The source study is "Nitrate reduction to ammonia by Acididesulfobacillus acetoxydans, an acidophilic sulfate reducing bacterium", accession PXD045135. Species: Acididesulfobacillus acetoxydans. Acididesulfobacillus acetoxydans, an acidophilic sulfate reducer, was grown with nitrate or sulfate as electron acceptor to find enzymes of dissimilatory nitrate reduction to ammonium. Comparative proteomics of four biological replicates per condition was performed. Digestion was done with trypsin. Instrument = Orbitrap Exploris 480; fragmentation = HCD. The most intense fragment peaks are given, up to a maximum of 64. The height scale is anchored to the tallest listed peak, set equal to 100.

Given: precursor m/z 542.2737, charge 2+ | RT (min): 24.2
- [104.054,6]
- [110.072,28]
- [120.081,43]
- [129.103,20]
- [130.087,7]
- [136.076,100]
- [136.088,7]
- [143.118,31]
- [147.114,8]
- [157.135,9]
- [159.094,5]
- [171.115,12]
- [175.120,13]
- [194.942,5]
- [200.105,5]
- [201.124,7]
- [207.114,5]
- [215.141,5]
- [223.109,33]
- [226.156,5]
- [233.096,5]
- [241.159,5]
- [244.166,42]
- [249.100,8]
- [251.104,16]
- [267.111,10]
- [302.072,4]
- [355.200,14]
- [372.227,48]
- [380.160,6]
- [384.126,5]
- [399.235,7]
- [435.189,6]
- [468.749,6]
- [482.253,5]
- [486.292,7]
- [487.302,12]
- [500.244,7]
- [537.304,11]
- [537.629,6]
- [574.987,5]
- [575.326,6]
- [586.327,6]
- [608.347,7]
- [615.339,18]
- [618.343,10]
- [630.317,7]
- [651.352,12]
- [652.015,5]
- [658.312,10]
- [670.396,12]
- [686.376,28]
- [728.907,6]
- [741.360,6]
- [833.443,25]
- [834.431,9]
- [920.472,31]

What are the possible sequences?
YSFAEIEPK [99%]

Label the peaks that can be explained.
147.11 y1+, 244.17 y2+, 486.29 y4+, 615.34 y5+, 686.38 y6+, 833.44 y7+, 920.47 y8+, 251.10 b2+, 129.10 y1-H2O+, 130.09 y1-NH3+, 226.16 y2-H2O+, 355.20 y3-H2O+, 233.10 b2-H2O+, 380.16 b3-H2O+, 223.11 a2+, 435.19 SFAE internal, 120.08 immonium F, 136.08 immonium Y

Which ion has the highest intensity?
The peak at m/z 136.076 comes from immonium Y, that is, the immonium ion of tyrosine.

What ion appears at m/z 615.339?
Peak m/z 615.339 -> y5+: the last 5 residues (EIEPK), charge 1+.